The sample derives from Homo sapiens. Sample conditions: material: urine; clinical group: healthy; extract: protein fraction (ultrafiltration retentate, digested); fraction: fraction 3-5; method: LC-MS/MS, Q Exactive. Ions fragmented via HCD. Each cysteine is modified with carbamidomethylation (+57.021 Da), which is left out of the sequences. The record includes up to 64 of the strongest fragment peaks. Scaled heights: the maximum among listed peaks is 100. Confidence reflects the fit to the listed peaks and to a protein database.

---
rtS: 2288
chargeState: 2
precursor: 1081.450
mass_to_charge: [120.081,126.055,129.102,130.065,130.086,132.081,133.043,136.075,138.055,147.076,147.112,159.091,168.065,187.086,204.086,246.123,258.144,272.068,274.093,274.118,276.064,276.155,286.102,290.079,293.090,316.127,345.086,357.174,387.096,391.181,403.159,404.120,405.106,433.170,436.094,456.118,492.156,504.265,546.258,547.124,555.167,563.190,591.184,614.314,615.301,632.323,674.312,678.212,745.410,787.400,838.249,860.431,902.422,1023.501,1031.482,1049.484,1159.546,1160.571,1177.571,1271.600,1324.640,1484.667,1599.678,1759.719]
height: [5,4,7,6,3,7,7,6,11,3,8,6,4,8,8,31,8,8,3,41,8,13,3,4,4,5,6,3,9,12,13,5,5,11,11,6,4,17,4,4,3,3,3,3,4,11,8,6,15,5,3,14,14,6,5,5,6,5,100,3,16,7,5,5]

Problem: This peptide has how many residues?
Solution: Number of residues: 17.

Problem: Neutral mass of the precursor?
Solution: Neutral mass = 2 × (m/z − 1.00728) = 2160.885 Da.

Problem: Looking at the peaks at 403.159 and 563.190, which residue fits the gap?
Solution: The step is 160.031; cysteine (C) with carbamidomethylation has residue mass 160.031 and matches it.

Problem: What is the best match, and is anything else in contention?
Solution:
1. SWECDCFPGYDLQLDEK (99%)

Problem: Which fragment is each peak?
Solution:
m/z 120.081: Imm-F
m/z 129.102: y1-18
m/z 130.086: y1-17
m/z 133.043: Imm-C(cam)
m/z 136.075: Imm-Y
m/z 147.112: y1
m/z 159.091: Imm-W
m/z 246.123: a2
m/z 258.144: y2-18
m/z 272.068: int. EC-18
m/z 274.118: b2
m/z 276.064: int. CD
m/z 276.155: y2
m/z 290.079: int. EC
m/z 316.127: int. WE
m/z 357.174: int. DLQ
m/z 387.096: int. ECD-18
m/z 391.181: y3
m/z 403.159: b3
m/z 405.106: int. ECD
m/z 433.170: int. PGYD
m/z 436.094: int. CDC
m/z 504.265: y4
m/z 546.258: int. PGYDL
m/z 563.190: b4
m/z 591.184: int. WECD
m/z 614.314: y5-18
m/z 615.301: y5-17
m/z 632.323: y5
m/z 674.312: int. PGYDLQ
m/z 678.212: b5
m/z 745.410: y6
m/z 838.249: b6
m/z 860.431: y7
m/z 1023.501: y8
m/z 1177.571: y10
m/z 1324.640: y11
m/z 1484.667: y12
m/z 1759.719: y14

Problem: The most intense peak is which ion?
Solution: m/z 1177.571, ion y10, the last 10 residues (PGYDLQLDEK), charge 1+.

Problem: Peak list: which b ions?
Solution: b2, b3, b4, b5 and b6.